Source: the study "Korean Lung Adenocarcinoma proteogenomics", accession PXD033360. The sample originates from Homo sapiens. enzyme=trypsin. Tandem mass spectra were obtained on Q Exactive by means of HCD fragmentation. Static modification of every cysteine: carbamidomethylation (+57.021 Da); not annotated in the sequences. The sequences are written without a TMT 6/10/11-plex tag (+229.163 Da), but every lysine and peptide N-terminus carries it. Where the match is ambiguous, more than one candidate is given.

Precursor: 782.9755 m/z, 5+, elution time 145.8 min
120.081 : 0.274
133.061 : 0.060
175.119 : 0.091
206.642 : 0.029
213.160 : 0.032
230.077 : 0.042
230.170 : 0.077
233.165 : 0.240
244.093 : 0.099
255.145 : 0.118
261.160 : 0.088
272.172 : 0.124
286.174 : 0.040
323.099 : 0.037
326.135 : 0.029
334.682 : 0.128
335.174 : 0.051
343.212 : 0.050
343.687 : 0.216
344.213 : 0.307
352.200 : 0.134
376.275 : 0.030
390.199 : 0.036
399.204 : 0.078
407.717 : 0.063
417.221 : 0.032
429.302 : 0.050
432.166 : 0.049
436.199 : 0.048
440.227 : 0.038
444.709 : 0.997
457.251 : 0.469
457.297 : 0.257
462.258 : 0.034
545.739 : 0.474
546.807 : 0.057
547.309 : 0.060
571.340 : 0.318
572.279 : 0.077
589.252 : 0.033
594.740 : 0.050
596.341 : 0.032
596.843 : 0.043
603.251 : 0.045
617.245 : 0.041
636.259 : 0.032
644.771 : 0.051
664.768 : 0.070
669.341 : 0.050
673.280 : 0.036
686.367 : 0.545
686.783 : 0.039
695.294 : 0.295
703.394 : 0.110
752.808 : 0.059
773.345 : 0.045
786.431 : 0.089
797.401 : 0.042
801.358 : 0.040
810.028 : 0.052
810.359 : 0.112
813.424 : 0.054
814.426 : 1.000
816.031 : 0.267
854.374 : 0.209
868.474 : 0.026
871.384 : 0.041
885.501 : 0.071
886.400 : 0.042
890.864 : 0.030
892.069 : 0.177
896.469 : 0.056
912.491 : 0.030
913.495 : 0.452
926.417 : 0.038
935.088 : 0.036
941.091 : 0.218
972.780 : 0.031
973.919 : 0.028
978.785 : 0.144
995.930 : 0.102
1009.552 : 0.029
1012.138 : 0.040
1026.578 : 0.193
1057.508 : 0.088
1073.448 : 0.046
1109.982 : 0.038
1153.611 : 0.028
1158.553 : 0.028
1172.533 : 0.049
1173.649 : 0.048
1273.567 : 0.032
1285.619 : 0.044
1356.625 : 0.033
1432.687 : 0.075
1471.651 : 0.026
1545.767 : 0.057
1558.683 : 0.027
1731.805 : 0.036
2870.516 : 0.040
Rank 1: NLNDQVLFIDQGNRPLFEDM(+15.99)TDSDCRDNAPR
How sure: good
PTMs: oxidation on M20
Monoisotopic mass: 3909.8213 Da
Precursor error: +5.1 ppm
Bond coverage: 16 of 30
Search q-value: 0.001
Observed mass: 3909.841 Da
Peak identities:
* 814.43 = b5+
* 444.71 = y7++
* 686.37 = b4+
* 545.74 = y9++
* 457.25 = y4+
* 913.50 = b6+
* 571.34 = b3+
* 344.21 = b1+
* 120.08 = F immonium
* 457.30 = b2+
* 233.17 = LF-CO internal
* 1026.58 = b7+
* 272.17 = y2+
* 255.15 = y2-NH3+
* 244.09 = DQ internal
* 175.12 = y1+
* 786.43 = a5+
* 261.16 = LF internal
* 572.28 = y5+
* 230.17 = tag ion
* 885.50 = a6+
* 896.47 = b6-NH3+
* 644.77 = y11-H2O++
* 343.21 = y3+
* 669.34 = b4-NH3+
* 429.30 = a2+
* 594.74 = y10-NH3++
* 432.17 = DCR internal
* 1173.65 = b8+
* 436.20 = y7-NH3++
* 1073.45 = y9-NH3+
* 603.25 = y10++
* 797.40 = b5-NH3+
* 230.08 = ND internal
* 871.38 = y7-NH3+
* 440.23 = y4-NH3+
* 213.16 = VL internal
* 1009.55 = b7-NH3+